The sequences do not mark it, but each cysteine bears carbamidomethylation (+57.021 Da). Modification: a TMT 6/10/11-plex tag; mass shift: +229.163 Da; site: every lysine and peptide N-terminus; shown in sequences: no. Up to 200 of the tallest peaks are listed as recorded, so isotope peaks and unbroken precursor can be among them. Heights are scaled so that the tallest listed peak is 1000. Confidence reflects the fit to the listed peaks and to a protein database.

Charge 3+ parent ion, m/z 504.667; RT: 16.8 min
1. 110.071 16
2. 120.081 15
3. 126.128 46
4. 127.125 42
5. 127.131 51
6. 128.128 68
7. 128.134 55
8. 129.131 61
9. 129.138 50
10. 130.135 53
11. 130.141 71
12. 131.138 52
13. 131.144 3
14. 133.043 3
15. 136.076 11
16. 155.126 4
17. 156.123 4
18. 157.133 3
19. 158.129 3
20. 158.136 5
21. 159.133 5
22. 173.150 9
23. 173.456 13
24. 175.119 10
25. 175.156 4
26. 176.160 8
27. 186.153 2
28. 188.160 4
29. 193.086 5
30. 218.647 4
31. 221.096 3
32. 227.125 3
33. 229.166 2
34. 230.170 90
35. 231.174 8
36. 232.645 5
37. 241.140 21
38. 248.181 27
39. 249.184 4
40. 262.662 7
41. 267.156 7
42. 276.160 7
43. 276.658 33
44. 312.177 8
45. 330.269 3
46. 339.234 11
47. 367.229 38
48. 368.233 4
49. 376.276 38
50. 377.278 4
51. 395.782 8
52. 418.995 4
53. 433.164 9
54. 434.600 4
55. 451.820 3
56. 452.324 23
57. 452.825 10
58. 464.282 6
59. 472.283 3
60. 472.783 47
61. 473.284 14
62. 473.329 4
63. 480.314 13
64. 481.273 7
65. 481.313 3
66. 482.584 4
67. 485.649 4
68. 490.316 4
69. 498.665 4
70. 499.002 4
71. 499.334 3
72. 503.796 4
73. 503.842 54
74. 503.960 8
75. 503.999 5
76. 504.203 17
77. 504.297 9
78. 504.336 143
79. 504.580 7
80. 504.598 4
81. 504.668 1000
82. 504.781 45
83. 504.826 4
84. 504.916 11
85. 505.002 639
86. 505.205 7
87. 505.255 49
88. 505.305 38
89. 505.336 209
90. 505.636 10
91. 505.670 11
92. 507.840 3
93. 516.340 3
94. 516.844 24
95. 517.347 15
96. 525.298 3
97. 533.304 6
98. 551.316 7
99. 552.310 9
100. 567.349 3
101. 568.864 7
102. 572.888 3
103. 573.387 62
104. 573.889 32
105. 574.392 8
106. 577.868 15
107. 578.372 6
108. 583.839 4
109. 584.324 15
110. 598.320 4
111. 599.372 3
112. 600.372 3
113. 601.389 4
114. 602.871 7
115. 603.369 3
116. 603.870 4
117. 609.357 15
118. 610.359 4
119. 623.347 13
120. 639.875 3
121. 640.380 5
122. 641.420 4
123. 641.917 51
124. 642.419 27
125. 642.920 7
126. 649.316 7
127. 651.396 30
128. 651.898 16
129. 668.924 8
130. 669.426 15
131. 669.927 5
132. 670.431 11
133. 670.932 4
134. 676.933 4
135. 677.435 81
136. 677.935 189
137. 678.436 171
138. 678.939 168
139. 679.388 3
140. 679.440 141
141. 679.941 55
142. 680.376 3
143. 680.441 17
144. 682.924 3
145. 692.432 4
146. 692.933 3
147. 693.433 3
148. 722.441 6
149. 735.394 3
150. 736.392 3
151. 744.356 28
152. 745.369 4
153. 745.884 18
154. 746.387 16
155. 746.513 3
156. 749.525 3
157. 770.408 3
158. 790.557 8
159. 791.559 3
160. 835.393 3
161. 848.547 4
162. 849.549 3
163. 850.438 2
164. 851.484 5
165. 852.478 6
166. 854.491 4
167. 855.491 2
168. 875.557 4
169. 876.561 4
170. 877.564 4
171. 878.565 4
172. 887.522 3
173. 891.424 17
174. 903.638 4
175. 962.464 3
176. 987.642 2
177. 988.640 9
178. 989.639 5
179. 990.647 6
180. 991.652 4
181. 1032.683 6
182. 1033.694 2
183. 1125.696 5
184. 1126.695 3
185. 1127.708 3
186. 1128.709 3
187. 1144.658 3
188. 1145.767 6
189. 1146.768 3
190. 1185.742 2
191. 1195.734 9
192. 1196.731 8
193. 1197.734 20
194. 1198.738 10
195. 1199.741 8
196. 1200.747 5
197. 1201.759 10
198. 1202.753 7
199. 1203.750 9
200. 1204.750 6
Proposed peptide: HLELGKK - 98%
Molecular formula: C61[13C]12H125N14[15N]3O16
Monoisotopic mass: 1510.9804 Da
Bond coverage: 5 of 6
Protein: DnaJ homolog subfamily C member 3 (DNAJC3, Q13217)
Protein's organism: Homo sapiens
Precursor neutral mass: 1510.979 Da
Residues whose order the peaks leave open: G5-K6
Annotation:
- 110.07: imm H
- 126.13: reporter
- 127.13: reporter
- 127.13: reporter
- 128.13: reporter
- 128.13: reporter
- 129.13: reporter
- 129.14: reporter
- 130.14: reporter
- 130.14: reporter
- 131.14: reporter
- 131.14: reporter
- 230.17: cleaved tag
- 231.17: cleaved tag isotope
- 339.23: a1
- 367.23: b1
- 368.23: b1 isotope
- 376.28: y1
- 377.28: y1 isotope
- 395.78: y3++
- 452.32: y4++
- 452.83: y4++ isotope
- 480.31: b2
- 481.31: b2 isotope
- 498.67: prec-H2O+++
- 499.00: prec-H2O+++ isotope
- 499.33: prec-H2O+++ 2nd isotope
- 504.67: prec+++
- 507.84: y5-H2O++
- 516.84: y5++
- 517.35: y5++ isotope
- 568.86: b6++
- 573.39: y6++
- 573.89: y6++ isotope
- 574.39: y6++ 2nd isotope
- 609.36: b3
- 610.36: b3 isotope
- 722.44: b4
- 790.56: y3
- 791.56: y3 isotope
- 903.64: y4
- 1032.68: y5
- 1033.69: y5 isotope
- 1145.77: y6
- 1146.77: y6 isotope

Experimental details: The sample is from Homo sapiens. The sample: material: sperm from semen; clinical group: normal. Proteins were subjected to digestion with trypsin. Instrument = Orbitrap Fusion; fragmentation = HCD.